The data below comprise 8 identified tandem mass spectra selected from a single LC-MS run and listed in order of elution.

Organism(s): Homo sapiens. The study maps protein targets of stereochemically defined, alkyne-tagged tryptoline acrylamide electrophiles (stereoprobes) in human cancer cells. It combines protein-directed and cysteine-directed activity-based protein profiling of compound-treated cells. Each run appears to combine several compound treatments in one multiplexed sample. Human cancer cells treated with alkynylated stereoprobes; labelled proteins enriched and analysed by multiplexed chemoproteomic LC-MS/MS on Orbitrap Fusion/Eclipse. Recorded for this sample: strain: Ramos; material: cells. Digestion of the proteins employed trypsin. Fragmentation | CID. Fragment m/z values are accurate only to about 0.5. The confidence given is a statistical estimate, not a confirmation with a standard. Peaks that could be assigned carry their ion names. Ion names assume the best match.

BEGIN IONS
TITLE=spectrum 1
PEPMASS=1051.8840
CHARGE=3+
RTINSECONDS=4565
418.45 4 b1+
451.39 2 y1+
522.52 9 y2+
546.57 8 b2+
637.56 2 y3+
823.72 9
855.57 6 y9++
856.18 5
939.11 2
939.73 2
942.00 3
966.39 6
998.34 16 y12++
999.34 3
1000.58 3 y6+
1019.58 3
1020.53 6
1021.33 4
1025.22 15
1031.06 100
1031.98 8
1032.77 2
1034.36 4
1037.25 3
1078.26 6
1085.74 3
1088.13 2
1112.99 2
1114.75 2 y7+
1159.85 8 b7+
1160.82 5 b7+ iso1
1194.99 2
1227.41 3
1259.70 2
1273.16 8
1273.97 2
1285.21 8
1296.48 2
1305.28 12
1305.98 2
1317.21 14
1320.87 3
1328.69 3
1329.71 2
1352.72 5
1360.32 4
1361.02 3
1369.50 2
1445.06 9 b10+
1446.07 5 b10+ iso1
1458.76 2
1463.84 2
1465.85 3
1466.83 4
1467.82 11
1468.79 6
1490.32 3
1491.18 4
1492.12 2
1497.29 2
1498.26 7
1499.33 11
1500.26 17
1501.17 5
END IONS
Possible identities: {"[TMTpro]-LQPTWNDLGDK[TMTpro]YNSM[Oxidation]EDAK[TMTpro]": "almost certain"}
Bonds covered: 9 of 18
Precursor neutral mass: 3152.630 Da
Order not fixed by the main ion series: P3-D7, L8-D10, K11-Y12, S14-E16

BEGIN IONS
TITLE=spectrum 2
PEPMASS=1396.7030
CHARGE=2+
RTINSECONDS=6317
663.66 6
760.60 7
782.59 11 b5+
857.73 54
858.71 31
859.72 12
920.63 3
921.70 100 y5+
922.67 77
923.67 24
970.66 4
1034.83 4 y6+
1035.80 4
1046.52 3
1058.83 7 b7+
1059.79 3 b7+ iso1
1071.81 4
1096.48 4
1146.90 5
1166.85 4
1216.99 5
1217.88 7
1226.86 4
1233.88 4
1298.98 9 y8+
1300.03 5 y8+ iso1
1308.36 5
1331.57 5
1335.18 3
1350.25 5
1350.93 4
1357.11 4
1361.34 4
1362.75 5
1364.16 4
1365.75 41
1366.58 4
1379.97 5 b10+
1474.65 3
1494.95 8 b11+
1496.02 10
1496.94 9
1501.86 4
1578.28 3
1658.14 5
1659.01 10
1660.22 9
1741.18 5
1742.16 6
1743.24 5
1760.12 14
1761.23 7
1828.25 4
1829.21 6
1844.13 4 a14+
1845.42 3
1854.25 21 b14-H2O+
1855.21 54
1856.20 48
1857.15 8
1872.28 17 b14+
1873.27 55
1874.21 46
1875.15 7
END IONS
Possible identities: {"[TMTpro]-AAGYDLYSAYDYTIPPM[Oxidation]EK[TMTpro]": "highly likely"}
Bonds covered: 6 of 18
Precursor neutral mass: 2791.391 Da
Order not fixed by the main ion series: A1-D5, L6-Y7, S8-Y10, Y12-T13, P15-K19

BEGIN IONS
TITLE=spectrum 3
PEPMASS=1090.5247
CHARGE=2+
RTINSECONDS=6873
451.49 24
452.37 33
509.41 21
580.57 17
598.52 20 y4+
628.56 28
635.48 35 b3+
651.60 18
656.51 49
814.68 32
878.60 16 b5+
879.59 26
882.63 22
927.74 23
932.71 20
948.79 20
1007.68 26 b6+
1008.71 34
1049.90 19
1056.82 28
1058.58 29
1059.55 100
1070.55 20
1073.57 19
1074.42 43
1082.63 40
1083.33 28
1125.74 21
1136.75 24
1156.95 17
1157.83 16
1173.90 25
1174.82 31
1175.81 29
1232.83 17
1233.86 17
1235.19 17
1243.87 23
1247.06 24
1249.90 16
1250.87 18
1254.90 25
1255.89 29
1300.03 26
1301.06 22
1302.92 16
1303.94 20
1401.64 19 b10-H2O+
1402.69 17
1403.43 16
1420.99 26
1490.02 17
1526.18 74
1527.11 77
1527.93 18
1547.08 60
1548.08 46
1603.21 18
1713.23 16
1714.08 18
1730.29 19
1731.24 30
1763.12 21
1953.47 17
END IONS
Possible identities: {"[TMTpro]-NSEGWEQNGLYEFFR": "highly likely"}
Bonds covered: 4 of 14
Precursor neutral mass: 2179.035 Da
Order not fixed by the main ion series: N1-E3, G4-W5, Q7-Y11, E12-R15

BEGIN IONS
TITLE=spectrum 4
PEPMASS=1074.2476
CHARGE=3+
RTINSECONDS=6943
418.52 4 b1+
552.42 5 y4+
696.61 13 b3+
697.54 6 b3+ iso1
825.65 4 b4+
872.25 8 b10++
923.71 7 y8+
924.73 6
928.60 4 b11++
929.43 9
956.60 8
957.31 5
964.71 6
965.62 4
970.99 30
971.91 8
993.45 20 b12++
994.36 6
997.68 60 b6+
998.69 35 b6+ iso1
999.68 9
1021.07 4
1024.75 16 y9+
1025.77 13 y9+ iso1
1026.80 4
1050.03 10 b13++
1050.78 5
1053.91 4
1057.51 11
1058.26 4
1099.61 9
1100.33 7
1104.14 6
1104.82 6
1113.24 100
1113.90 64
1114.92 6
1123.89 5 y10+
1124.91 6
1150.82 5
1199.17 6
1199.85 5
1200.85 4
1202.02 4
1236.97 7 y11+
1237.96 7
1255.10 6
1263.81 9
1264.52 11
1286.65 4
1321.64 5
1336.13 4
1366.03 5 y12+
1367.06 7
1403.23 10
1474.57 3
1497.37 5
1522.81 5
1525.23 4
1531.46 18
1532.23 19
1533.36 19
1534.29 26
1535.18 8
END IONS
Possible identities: {"[TMTpro]-LYDEGDPSEK[TMTpro]LELVTGTNVYITR": "almost certain"}
Bonds covered: 11 of 22
Precursor neutral mass: 3219.721 Da
Order not fixed by the main ion series: Y2-D3, G5-D6, P7-K10, G16-V19, Y20-R23

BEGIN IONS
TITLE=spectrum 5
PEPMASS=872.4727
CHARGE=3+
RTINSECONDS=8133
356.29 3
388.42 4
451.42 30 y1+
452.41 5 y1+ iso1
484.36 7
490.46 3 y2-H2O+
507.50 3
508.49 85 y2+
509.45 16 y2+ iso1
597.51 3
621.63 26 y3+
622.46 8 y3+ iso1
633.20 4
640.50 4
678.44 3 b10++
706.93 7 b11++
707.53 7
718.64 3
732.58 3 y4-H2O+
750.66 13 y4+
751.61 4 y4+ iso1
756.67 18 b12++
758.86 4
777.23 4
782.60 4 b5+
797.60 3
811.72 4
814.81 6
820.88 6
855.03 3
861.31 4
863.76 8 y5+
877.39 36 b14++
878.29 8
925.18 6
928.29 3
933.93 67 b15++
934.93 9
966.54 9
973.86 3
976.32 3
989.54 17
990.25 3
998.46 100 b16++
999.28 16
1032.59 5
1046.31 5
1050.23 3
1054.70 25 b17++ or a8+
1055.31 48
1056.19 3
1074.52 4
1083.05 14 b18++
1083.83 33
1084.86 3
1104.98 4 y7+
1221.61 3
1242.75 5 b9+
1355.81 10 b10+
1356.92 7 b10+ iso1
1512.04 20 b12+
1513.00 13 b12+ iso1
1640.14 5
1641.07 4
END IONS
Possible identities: {"[TMTpro]-GTGFDGDQC[Carbamidomethyl]LGVQLLELGK[TMTpro]": "almost certain"}
Bonds covered: 10 of 18
Precursor neutral mass: 2614.396 Da
Order not fixed by the main ion series: G1-D5, G6-C9, Q13-L14

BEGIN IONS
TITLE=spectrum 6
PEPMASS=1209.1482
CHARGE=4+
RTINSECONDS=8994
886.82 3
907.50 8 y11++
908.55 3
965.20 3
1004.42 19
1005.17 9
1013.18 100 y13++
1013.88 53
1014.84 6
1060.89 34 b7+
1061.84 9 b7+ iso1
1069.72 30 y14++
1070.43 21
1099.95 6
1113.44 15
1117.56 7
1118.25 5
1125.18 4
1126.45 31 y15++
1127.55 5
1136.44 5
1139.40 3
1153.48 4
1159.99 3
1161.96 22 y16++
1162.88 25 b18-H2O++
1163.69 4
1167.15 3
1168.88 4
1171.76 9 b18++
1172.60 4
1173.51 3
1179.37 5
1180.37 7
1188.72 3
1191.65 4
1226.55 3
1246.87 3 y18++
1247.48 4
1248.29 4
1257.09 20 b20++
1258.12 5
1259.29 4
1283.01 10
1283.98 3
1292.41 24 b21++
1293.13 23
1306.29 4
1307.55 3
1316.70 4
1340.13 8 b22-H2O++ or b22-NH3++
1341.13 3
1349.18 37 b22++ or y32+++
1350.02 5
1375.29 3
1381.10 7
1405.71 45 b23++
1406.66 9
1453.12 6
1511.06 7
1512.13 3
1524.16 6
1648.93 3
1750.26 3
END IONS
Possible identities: {"[TMTpro]-IQQDTGIPEEDQELLQEAGLALIPDK[TMTpro]PATQC[Carbamidomethyl]ISDGK[TMTpro]": "highly likely"}
Bonds covered: 7 of 35
Precursor neutral mass: 4832.564 Da
Order not fixed by the main ion series: I1-I7, P8-A18, G19-L20, P24-D25, K26-K36

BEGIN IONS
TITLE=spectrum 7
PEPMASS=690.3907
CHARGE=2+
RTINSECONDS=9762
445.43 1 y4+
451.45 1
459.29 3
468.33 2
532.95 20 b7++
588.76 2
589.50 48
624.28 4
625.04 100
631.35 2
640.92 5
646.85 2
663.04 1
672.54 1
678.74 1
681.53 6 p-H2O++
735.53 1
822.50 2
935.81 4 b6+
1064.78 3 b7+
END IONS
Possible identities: {"[TMTpro]-FDPASIELAL": "highly likely"}
Bonds covered: 2 of 9
Precursor neutral mass: 1378.767 Da
Order not fixed by the main ion series: F1-I6, L8-L10

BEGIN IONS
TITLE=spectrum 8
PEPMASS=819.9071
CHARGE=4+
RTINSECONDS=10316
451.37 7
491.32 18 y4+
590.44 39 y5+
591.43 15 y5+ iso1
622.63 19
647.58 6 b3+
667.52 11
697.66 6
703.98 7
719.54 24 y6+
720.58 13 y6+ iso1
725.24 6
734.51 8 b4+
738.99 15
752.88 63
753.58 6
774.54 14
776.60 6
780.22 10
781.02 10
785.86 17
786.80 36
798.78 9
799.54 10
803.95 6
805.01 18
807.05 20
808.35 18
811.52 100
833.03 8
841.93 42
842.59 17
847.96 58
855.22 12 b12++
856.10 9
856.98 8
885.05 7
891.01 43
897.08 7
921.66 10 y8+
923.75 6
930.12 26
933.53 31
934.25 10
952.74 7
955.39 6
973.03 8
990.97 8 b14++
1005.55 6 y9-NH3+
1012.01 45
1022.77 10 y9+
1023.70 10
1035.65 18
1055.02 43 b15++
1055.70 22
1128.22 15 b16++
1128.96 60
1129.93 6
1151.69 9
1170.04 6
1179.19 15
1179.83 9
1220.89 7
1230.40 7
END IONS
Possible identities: {"[TMTpro]-NLDSLEEDLDFLRDQFTTTEVNMAR": "highly likely"}
Bonds covered: 10 of 24
Precursor neutral mass: 3275.599 Da
Order not fixed by the main ion series: N1-D3, L5-L12, R13-D14, N22-R25